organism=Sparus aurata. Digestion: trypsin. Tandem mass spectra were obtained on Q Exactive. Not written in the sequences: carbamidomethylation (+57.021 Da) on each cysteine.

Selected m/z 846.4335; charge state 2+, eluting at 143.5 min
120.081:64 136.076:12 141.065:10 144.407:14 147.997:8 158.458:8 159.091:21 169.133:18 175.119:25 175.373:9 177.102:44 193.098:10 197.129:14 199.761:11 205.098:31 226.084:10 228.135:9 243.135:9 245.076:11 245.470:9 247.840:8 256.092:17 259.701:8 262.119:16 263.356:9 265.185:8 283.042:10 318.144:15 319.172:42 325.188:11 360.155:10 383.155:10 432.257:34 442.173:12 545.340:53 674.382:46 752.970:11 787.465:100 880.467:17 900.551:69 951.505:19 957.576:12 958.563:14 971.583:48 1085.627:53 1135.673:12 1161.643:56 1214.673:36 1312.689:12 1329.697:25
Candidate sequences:
#1 GFGTDENAIIELLGSR: 99%
Mods: none
Precursor error: -0.1 ppm
Matched intensity: 62%
Precursor neutral mass: 1690.852 Da
Residues whose order the peaks leave open: G1-F2, G14-S15
Interpreted peaks:
- 120.081: F immonium
- 175.119: y1
- 177.102: a2
- 205.098: b2
- 243.135: internal IE
- 245.076: internal DE
- 262.119: b3
- 319.172: y3
- 432.257: y4
- 545.340: y5
- 674.382: y6
- 787.465: y7
- 900.551: y8
- 971.583: y9
- 1085.627: y10
- 1214.673: y11
- 1329.697: y12